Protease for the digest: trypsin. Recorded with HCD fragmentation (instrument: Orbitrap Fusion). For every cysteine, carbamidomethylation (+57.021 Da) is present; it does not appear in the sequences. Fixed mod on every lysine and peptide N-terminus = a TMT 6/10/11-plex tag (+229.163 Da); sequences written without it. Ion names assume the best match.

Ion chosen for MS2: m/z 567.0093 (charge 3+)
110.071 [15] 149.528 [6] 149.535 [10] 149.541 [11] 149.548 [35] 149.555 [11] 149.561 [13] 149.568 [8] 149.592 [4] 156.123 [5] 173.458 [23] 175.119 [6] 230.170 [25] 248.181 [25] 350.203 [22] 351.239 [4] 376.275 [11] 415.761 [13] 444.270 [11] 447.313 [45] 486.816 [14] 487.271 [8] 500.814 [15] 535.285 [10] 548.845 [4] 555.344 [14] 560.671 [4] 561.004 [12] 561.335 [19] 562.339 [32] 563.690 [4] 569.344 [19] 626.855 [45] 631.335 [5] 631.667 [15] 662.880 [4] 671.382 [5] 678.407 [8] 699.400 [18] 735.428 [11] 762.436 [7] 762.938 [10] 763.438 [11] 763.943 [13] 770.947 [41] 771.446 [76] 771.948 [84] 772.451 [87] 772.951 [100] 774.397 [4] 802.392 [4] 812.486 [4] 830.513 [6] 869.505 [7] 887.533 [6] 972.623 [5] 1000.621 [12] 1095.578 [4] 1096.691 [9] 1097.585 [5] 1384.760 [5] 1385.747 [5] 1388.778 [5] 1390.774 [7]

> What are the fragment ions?
110.071 = H immonium; 230.170 = cleaved tag; 350.203 = y4²⁺; 351.239 = b2²⁺; 376.275 = y1; 415.761 = b3²⁺; 444.270 = b4²⁺; 447.313 = y2; 500.814 = b5²⁺; 561.004 = precursor-H2O³⁺; 561.335 = precursor-NH3³⁺; 562.339 = y3; 569.344 = b6²⁺; 626.855 = b7²⁺; 678.407 = y8²⁺; 699.400 = y4; 812.486 = y5; 830.513 = b3; 869.505 = y6; 887.533 = b4; 972.623 = a5; 1000.621 = b5

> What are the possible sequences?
{"NKEGLHN[Deamidated]AK": 0.99}

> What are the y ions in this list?
y1, y2, y3, y4, y5, y6 and y8.

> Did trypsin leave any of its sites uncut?
The sequence shows 1: after K2.

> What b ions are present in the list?
b2, b3, b4, b5, b6 and b7.

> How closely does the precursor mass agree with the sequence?
A theoretical m/z of 567.0084 puts the error at +1.6 ppm.